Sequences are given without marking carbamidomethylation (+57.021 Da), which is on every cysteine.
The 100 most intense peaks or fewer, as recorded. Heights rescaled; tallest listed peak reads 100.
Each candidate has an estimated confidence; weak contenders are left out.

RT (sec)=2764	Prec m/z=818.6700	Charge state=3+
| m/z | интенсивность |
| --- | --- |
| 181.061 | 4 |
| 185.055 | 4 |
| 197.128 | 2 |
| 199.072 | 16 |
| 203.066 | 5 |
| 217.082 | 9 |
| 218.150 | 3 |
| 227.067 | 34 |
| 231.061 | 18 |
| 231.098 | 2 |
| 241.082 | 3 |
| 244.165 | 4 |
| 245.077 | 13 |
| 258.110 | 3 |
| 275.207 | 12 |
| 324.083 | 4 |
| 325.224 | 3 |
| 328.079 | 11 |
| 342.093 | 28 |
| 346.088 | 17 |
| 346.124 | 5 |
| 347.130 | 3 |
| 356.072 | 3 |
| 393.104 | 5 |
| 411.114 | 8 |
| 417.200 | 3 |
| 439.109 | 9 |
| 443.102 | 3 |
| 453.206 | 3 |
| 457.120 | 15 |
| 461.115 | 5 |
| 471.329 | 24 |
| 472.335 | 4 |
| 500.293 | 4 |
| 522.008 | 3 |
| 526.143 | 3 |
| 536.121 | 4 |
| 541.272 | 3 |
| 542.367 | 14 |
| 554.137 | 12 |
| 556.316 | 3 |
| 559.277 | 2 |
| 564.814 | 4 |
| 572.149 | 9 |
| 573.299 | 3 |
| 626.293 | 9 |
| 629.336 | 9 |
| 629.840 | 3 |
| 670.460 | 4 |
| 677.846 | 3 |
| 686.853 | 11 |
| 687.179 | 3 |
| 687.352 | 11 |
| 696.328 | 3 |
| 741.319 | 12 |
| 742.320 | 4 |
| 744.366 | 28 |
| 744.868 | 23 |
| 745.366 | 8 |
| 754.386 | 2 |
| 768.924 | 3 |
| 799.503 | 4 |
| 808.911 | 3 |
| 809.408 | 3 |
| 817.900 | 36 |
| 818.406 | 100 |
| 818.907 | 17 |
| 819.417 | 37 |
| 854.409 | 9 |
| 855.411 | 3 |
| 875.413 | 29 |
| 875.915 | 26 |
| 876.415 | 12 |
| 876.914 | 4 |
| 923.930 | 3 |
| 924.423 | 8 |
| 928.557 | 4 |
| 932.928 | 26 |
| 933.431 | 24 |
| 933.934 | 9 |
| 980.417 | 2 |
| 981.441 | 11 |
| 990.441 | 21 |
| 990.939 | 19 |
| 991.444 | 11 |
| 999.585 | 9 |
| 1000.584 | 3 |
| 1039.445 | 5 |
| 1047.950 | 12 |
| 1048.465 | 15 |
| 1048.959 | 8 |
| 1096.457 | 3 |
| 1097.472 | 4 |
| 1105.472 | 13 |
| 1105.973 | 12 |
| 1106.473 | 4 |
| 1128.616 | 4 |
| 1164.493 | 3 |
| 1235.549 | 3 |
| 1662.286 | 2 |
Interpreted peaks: 275.207 is y2; 471.329 is y4; 542.367 is y5; 670.460 is y6; 799.503 is y7; 928.557 is y8; 999.585 is y9; 500.293 is y9(2+); 1128.616 is y10; 564.814 is y10(2+); 629.336 is y11(2+); 686.853 is y12(2+); 744.366 is y13(2+); 875.413 is y15(2+); 932.928 is y16(2+); 990.441 is y17(2+); 1047.950 is y18(2+); 1105.472 is y19(2+); 245.077 is b2; 677.846 is y12-18(2+); 923.930 is y16-18(2+); 924.423 is y16-17(2+); 981.441 is y17-18(2+); 1039.445 is y18-17(2+); 1096.457 is y19-18(2+); 227.067 is b2-18; 342.093 is b3-18; 457.120 is b4-18; 572.149 is b5-18; 687.179 is b6-18; 217.082 is a2; 197.128 is internal PV; 203.066 is internal DD-28; 231.061 is internal DD; 325.224 is internal PVK; 346.088 is internal DDD; 461.115 is internal DDDD; 472.335 is y4 iso1; 629.840 is y11(2+) iso1; 687.352 is y12(2+) iso1; 744.868 is y13(2+) iso1; 745.366 is y13(2+) iso2; 875.915 is y15(2+) iso1; 876.415 is y15(2+) iso2; 876.914 is y15(2+) iso3; 933.431 is y16(2+) iso1; 933.934 is y16(2+) iso2; 990.939 is y17(2+) iso1; 991.444 is y17(2+) iso2; 1000.584 is y9 iso1; 1105.973 is y19(2+) iso1; 1106.473 is y19(2+) iso2
Best candidate: EDDDDDDFDDEEAEEKAPVKK 99%
Modifications: none
Formula: C100H148N24O48
Error: +0.2 ppm
Bond coverage: 16 of 20
Observed mass: 2452.988 Da

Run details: Source species: Homo sapiens. Sample details: strain: UT-7; material: cultured cells; fraction: SCX fraction 1; method: Q Exactive, label-free. These are HCD spectra.